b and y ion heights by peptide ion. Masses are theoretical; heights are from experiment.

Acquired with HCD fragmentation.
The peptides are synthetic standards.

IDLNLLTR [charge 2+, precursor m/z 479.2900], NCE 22
175.119; 6% = y1
229.118; 73% = b2
276.167; 22% = y2
342.202; 14% = b3
365.235; 19% = y6^2
389.251; 46% = y3
422.748; 2% = y7^2
456.245; 16% = b4
502.335; 33% = y4
569.329; 10% = b5
616.378; 60% = y5
682.413; 2% = b6
729.462; 100% = y6
844.489; 72% = y7

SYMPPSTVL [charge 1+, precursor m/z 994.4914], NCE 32
251.103; 7% = b2
382.143; 2% = b3
479.196; 1% = b4
516.303; 7% = y5
613.356; 100% = y6
744.396; 2% = y7
764.328; 2% = b7
863.397; 2% = b8

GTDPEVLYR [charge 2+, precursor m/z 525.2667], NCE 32
159.076; 7% = b2
175.119; 9% = y1
274.103; 3% = b3
338.182; 12% = y2
388.719; 65% = y6^2
446.232; 3% = y7^2
451.266; 26% = y3
500.199; 1% = b5
550.335; 39% = y4
599.267; 1% = b6
679.377; 32% = y5
776.430; 100% = y6
891.457; 20% = y7

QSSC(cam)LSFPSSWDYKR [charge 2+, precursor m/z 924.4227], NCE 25
175.119; 9% = y1
466.277; 9% = y3
816.877; 18% = y13^2
1038.500; 100% = y8
1185.569; 18% = y9
1272.601; 27% = y10

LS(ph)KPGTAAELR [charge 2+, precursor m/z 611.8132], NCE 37
175.119; 22% = y1
288.203; 13% = y2
407.725; 12% = y8^2
417.246; 1% = y3
488.283; 4% = y4
559.320; 6% = y5
660.367; 5% = y6
717.389; 19% = y7
814.442; 100% = y8
935.423; 6% = b9
1048.507; 2% = b10

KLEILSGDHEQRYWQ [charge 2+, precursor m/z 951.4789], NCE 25
830.889; 25% = y13^2
856.477; 25% = b8
878.444; 100% = b14^2
887.431; 25% = y14^2
1046.480; 25% = y7

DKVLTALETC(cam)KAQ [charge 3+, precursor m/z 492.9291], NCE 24
147.076; 33% = y1
218.114; 4% = y2
244.129; 8% = b2
253.623; 4% = y4^2
304.147; 31% = y5^2
314.687; 4% = b6^2
343.198; 6% = b3
346.208; 12% = y3
368.668; 7% = y6^2
371.229; 13% = b7^2
425.210; 13% = y7^2
435.750; 10% = b8^2
456.282; 15% = b4
460.729; 2% = y8^2
486.274; 7% = b9^2
506.239; 41% = y4
511.253; 3% = y9^2
557.329; 11% = b5
607.287; 88% = y5
628.366; 100% = b6
665.855; 19% = b12^2
736.329; 52% = y6
741.451; 35% = b7
849.413; 4% = y7
870.493; 13% = b8

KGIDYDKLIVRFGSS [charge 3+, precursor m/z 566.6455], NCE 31
106.050; 14% = y1
186.124; 5% = b2
193.082; 3% = y2
299.208; 5% = b3
383.216; 3% = y7^2
397.172; 2% = y4
410.714; 3% = b7^2
414.235; 11% = b4
439.758; 3% = y8^2
467.256; 24% = b8^2
503.806; 11% = y9^2
523.798; 9% = b9^2
553.273; 21% = y5
573.332; 1% = b10^2
577.298; 7% = b5
642.851; 12% = y11^2
651.382; 5% = b11^2
652.341; 91% = y6
692.325; 32% = b6
700.364; 10% = y12^2
753.427; 3% = b13^2
756.906; 7% = y13^2
765.425; 100% = y7
785.417; 38% = y14^2
796.943; 7% = b14^2
820.420; 29% = b7
878.509; 37% = y8
933.504; 7% = b8
1006.604; 3% = y9
1121.631; 2% = y10

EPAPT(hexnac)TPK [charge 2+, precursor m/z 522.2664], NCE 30
147.113; 5% = y1
227.103; 13% = b2
244.166; 100% = y2
298.140; 6% = b3
345.213; 51% = y3
373.700; 6% = y5^2
457.745; 7% = y7^2
746.393; 51% = y5
817.430; 36% = y6

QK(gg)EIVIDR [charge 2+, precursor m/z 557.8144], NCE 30
175.119; 37% = y1
290.146; 30% = y2
371.204; 6% = b2
403.230; 64% = y3
493.785; 7% = y7^2
500.246; 6% = b3
502.298; 90% = y4
613.330; 2% = b4
615.382; 52% = y5
712.399; 1% = b5
744.425; 100% = y6
825.483; 2% = b6
940.510; 1% = b7
986.563; 5% = y7

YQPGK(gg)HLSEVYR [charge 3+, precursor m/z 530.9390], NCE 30
175.119; 3% = y1
292.129; 12% = b2
338.182; 2% = y2
437.251; 2% = y3
452.238; 3% = y7^2
566.293; 2% = y4
573.307; 4% = y8^2
601.817; 6% = y9^2
650.344; 100% = y10^2
653.325; 9% = y5
766.409; 6% = y6
903.468; 7% = y7